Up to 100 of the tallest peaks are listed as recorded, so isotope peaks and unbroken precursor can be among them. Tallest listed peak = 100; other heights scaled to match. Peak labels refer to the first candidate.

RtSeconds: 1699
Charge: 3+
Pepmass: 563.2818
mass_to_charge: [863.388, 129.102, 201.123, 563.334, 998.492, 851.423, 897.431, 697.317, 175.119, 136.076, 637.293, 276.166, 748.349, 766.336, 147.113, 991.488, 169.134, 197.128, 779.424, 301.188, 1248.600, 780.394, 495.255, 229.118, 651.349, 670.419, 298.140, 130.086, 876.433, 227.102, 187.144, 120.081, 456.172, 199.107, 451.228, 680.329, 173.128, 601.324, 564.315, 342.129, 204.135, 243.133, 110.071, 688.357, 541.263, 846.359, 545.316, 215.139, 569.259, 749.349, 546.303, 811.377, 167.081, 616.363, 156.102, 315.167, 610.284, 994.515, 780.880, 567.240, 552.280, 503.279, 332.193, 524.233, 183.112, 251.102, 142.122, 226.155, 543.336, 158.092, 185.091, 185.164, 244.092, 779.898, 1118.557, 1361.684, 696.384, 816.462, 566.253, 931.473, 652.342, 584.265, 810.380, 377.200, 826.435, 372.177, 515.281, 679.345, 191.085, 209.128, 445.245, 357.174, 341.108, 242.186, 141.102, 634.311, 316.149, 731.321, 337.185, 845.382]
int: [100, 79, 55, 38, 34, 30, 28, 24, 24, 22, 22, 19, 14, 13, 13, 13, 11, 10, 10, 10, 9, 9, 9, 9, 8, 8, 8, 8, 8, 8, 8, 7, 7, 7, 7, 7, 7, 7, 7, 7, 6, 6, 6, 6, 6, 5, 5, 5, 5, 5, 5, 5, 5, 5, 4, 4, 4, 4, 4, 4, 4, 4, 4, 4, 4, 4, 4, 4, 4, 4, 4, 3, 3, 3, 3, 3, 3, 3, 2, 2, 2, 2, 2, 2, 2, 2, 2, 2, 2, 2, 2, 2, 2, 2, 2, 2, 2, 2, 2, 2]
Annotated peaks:
mz,ion
175.119,y1
451.228,y3
637.293,y5
766.336,y6
863.388,y7
991.488,y8
226.155,b2
584.265,b5
158.092,y1-17
845.382,y7-18
846.359,y7-17
209.128,b2-17
337.185,b3-18
227.102,b4-17^2
566.253,b5-18
567.240,b5-17
679.345,b6-18
680.329,b6-17
748.349,b13-18^2
342.129,internal PED
456.172,internal PEDN
569.259,internal PEDNL
120.081,immonium F
Matches:
1) KPEDNLKPEGEFER [99%]
Modifications: none
Formula: C73H114N20O26
Theoretical neutral mass: 1686.8213 Da
Precursor error: +1.3 ppm
Backbone bonds with an ion: 8 of 13
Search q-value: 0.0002
Neutral mass: 1686.824 Da
Further peaks fit a co-eluting peptide: DISLSDYQGK, 2+, precursor 563.27. Ions: y1 147.113, y2 204.135, b2 229.118, b3 316.149, y3 332.193, y4 495.255, y5 610.284, y6 697.317, y8 897.431

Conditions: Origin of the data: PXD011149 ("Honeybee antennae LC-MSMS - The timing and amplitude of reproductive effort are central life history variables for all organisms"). The sample comes from Apis mellifera. enzyme=trypsin. MS/MS acquired on Q Exactive.